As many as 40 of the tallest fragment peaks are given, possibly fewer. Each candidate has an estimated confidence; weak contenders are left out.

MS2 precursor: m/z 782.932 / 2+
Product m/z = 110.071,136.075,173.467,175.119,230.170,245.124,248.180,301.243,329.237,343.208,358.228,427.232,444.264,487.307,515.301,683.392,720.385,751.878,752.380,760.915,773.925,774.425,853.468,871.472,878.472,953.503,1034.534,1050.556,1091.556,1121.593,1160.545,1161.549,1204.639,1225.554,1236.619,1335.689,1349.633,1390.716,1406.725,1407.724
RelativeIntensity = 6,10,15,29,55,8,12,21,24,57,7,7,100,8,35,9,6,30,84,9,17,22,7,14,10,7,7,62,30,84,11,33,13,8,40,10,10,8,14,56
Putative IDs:
1. (tmt)-VDAPATSYGIVSR (very strong)
Modified residues: a TMT 6/10/11-plex tag on the N-terminus
Chemical formula: C66[13C]4H114N17[15N]O22
Matched intensity: 66%
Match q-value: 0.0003
Protein match: Uncharacterized protein (CTHT_0073930, G0SHZ5)
Annotation:
imm Y: 136.075
y1: 175.119
intact tag: 230.170
y2-NH3: 245.124
a1: 301.243
b1: 329.237
y3-H2O: 343.208
b2: 444.264
a3: 487.307
b3: 515.301
b5: 683.392
parent-H2O 2+: 773.925
parent-H2O 2+ iso1: 774.425
b7-H2O: 853.468
b7: 871.472
y9: 953.503
b8: 1034.534
y10: 1050.556
b9: 1091.556
y11: 1121.593
b10: 1204.639
y12: 1236.619

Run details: The origin of the sample is Thermochaetoides thermophila. Digestion was done with trypsin. Fragmentation was carried out by HCD, with Q Exactive Plus as the instrument.